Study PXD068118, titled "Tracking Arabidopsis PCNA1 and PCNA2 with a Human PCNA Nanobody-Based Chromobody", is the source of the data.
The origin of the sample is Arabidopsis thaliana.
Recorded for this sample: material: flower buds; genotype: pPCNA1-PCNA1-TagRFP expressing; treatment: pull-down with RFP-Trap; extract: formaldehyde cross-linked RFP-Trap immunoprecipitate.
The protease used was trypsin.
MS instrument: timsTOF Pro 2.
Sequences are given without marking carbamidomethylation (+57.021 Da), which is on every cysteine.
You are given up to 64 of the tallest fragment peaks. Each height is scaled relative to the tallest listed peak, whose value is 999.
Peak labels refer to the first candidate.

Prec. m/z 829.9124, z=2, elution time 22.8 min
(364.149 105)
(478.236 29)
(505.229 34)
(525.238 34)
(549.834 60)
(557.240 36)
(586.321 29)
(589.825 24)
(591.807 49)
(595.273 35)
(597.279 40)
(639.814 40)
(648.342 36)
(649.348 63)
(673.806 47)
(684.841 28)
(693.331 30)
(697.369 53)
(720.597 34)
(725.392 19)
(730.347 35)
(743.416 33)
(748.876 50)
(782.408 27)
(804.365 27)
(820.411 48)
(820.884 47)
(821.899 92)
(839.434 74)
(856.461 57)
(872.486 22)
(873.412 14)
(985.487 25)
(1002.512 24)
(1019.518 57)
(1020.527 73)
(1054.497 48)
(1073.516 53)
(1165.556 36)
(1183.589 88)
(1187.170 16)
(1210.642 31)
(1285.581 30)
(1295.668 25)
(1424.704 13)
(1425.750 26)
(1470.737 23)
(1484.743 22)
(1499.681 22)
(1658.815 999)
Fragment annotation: 1658.815 -> prec, 364.149 -> b(3), 839.434 -> y(7)-NH3, 1020.527 -> y(8) 13C, 1019.518 -> y(8), 856.461 -> y(7), 1073.516 -> b(8), 591.807 -> y(9)²⁺, 597.279 -> YYNR internal, 648.342 -> y(10)²⁺, 1165.556 -> y(9)-NH3, 1285.581 -> b(10), 586.321 -> y(5), 1295.668 -> y(10), 1002.512 -> y(8)-NH3, 725.392 -> y(6)-NH3, 1424.704 -> y(11)
Potential peptides: {"YAEIYYNRPDVQK": "99%"}
Modifications: none
Molecular formula: C76H111N19O23
Monoisotopic mass: 1657.8100 Da
Bonds covered: 7 of 12
Neutral mass: 1657.810 Da